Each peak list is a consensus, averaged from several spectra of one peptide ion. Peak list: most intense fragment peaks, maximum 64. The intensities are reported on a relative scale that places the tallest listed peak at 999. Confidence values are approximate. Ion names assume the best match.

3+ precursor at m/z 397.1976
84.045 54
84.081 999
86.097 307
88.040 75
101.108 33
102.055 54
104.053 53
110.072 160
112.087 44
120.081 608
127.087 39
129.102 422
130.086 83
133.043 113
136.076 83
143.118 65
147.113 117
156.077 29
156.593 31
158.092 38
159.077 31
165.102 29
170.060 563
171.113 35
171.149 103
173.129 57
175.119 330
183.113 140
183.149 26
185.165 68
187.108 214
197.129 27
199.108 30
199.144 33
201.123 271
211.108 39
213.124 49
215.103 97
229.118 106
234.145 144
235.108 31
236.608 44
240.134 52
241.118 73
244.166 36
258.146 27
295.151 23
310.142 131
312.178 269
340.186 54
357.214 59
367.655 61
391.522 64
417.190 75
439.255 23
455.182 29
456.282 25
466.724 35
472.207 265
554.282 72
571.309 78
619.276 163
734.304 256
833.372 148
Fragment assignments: 175.119 = y1 +R; 312.178 = y2 +H; 156.593 = y2++; 472.207 = y3 +C[Carbamidomethyl]; 236.608 = y3++; 619.276 = y4 +F; 310.142 = y4++; 734.304 = y5 +D; 367.655 = y5++; 833.372 = y6 +V; 417.190 = y6++; 466.724 = y7++ +V; 258.146 = b2 +KE; 357.214 = b3 +V; 456.282 = b4 +V; 571.309 = b5 +D; 158.092 = y1-NH3; 295.151 = y2-NH3; 455.182 = y3-NH3; 240.134 = b2-H2O; 241.118 = b2-NH3; 340.186 = b3-NH3; 439.255 = b4-NH3; 554.282 = b5-NH3; 101.108 = a1; 391.522 = parent-NH3+++; 171.149 = int(VV-CO); 187.108 = int(VD-CO); 199.144 = int(VV); 201.123 = int(EV-CO); 211.108 = int(EV-H2O); 215.103 = int(VD); 229.118 = int(EV); 84.045 = imm. E-H2O; 84.081 = imm. K-NH3; 88.040 = imm. D; 102.055 = imm. E; 110.072 = imm. H; 112.087 = imm. R-NH3; 120.081 = imm. F; 133.043 = imm. C(cam)
Best match: KEVVDFC[Carbamidomethyl]HR, high, 99%
Intensity explained: 69%
Source protein: D-tagatose-1,6-bisphosphate aldolase subunit GatY (gatY, P0C8J6)

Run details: Taxon: Escherichia coli. The fragmentation method was HCD.